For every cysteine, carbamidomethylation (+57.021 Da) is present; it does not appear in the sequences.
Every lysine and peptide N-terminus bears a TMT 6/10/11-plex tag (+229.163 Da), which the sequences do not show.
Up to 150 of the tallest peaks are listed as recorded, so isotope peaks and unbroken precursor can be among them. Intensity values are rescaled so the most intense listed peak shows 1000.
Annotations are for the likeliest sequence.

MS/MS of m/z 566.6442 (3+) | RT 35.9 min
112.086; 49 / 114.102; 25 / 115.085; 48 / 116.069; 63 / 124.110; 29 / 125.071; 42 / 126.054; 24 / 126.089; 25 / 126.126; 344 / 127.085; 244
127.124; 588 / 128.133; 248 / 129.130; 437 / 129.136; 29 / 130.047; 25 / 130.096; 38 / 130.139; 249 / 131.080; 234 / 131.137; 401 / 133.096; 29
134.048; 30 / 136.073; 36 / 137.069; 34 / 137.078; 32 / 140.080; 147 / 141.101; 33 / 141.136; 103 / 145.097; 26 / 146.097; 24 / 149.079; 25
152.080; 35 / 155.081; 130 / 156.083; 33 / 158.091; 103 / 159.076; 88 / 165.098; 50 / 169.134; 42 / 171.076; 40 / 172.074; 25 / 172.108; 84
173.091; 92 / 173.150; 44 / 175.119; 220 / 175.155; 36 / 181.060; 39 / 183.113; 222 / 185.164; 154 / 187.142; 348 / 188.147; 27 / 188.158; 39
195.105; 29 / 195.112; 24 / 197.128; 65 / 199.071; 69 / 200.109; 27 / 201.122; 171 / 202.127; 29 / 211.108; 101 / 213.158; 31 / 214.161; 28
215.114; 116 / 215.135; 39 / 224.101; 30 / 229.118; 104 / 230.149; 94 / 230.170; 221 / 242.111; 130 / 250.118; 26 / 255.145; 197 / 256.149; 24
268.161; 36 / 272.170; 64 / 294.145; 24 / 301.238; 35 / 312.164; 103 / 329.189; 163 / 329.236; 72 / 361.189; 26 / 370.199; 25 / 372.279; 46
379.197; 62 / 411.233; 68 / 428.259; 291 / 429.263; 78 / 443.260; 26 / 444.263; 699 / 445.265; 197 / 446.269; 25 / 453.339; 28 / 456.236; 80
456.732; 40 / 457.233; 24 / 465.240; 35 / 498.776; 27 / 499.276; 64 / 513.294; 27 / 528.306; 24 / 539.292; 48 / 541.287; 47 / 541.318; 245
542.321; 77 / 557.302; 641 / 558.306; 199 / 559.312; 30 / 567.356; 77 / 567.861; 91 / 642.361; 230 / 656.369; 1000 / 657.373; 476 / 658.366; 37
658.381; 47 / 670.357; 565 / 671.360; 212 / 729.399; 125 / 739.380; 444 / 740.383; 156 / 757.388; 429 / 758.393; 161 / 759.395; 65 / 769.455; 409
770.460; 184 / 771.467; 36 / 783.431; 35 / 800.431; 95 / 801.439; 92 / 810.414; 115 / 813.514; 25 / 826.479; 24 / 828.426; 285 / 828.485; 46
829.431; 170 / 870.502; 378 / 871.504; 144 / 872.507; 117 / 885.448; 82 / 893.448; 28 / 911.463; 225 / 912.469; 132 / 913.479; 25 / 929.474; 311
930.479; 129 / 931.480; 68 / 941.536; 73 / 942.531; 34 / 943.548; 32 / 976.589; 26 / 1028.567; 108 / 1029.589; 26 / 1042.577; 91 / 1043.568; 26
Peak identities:
m/z 175.119: y1 +R
m/z 272.170: y2 +P
m/z 329.189: y3 +G
m/z 165.098: y3 2+
m/z 428.259: y4 +V
m/z 557.302: y5 +E
m/z 656.369: y6 +V
m/z 769.455: y7 +L
m/z 870.502: y8 +T
m/z 941.536: y9 +A
m/z 1028.567: y10 +S
m/z 457.233: y13 3+ +DPE
m/z 329.236: b1 +V
m/z 444.263: b2 +D
m/z 541.318: b3 +P
m/z 670.357: b4 +E
m/z 757.388: b5 +S
m/z 828.426: b6 +A
m/z 929.474: b7 +T
m/z 158.091: y1-NH3
m/z 255.145: y2-NH3
m/z 312.164: y3-NH3
m/z 411.233: y4-NH3
m/z 539.292: y5-H2O
m/z 739.380: b5-H2O
m/z 810.414: b6-H2O
m/z 911.463: b7-H2O
m/z 301.238: a1
m/z 642.361: a4
m/z 729.399: a5
m/z 800.431: a6
m/z 127.085: GP-CO internal
m/z 131.080: SA-CO internal
m/z 145.097: AT-CO internal
m/z 155.081: GP internal
m/z 159.076: SA internal
m/z 173.091: AT internal
m/z 185.164: LV-CO internal
m/z 201.122: VE-CO internal
m/z 211.108: VE-H2O internal
m/z 213.158: LV internal
m/z 229.118: VE internal
m/z 112.086: imm. R-NH3
m/z 230.170: whole tag
m/z 126.126: reporter ion
m/z 127.124: reporter ion
m/z 128.133: reporter ion
m/z 129.130: reporter ion
m/z 129.136: reporter ion
m/z 130.139: reporter ion
m/z 131.137: reporter ion
m/z 156.083: GP internal isotope
m/z 202.127: VE-CO internal isotope
m/z 256.149: y2-NH3 isotope
m/z 429.263: y4 isotope
m/z 445.265: b2 isotope
m/z 446.269: b2 2nd isotope
m/z 542.321: b3 isotope
m/z 558.306: y5 isotope
m/z 559.312: y5 2nd isotope
m/z 657.373: y6 isotope
m/z 658.381: y6 2nd isotope
m/z 671.360: b4 isotope
m/z 740.383: b5-H2O isotope
m/z 758.393: b5 isotope
m/z 759.395: b5 2nd isotope
m/z 770.460: y7 isotope
m/z 771.467: y7 2nd isotope
m/z 801.439: a6 isotope
m/z 829.431: b6 isotope
m/z 871.504: y8 isotope
m/z 872.507: y8 2nd isotope
m/z 912.469: b7-H2O isotope
m/z 913.479: b7-H2O 2nd isotope
m/z 930.479: b7 isotope
m/z 931.480: b7 2nd isotope
m/z 942.531: y9 isotope
Possible sequences:
* VDPESATLVEVGPR (confidence 0.99)
Modifications: only the fixed ones; Elemental formula: C71[13C]4H125N18[15N]O25; Intensity explained: 80%; Bond coverage: 13 of 13; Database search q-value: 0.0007; Neutral mass: 1696.911 Da; Residues whose order the peaks leave open: none

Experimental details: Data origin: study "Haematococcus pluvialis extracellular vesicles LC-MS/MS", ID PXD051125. Sample details: organism: Haematococcus pluvialis; material: extracellular vesicles from culture medium; treatment: high light (350 µmol/m2/s) and sodium acetate (45 mM) stress; extract: exosome protein extraction kit, tryptic peptides; method: TMT labelling, HPLC fractionation, LC-MS/MS. Peptides were produced with trypsin as the protease.